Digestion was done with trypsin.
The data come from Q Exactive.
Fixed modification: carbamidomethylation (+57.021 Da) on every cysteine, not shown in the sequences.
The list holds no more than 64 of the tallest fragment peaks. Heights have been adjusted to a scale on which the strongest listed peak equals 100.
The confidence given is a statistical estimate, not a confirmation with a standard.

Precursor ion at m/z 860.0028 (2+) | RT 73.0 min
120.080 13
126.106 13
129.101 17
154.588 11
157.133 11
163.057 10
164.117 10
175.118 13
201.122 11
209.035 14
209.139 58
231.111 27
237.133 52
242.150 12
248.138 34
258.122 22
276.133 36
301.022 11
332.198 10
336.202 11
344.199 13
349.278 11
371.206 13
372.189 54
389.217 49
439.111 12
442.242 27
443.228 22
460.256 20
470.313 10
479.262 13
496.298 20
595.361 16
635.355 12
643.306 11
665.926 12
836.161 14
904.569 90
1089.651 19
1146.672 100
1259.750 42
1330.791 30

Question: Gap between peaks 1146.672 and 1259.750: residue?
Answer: The observed gap, 113.078, agrees with the residue mass of leucine or isoleucine (L/I), 113.084.

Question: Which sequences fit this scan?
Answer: QFLALGGQPLVVHALR
Posterior probability: 99%

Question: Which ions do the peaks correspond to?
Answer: 175.118 = y1, 496.298 = y4, 595.361 = y5, 904.569 = y8, 1089.651 = y10, 1146.672 = y11, 1259.750 = y12, 1330.791 = y13, 276.133 = b2, 389.217 = b3, 460.256 = b4, 258.122 = b2-H2O, 371.206 = b3-H2O, 372.189 = b3-NH3, 442.242 = b4-H2O, 443.228 = b4-NH3, 248.138 = a2, 209.139 = int(VH-CO), 237.133 = int(VH), 242.150 = int(ALG), 332.198 = int(FLA), 336.202 = int(VVH), 120.080 = immonium F

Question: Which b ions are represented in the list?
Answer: b2, b3 and b4.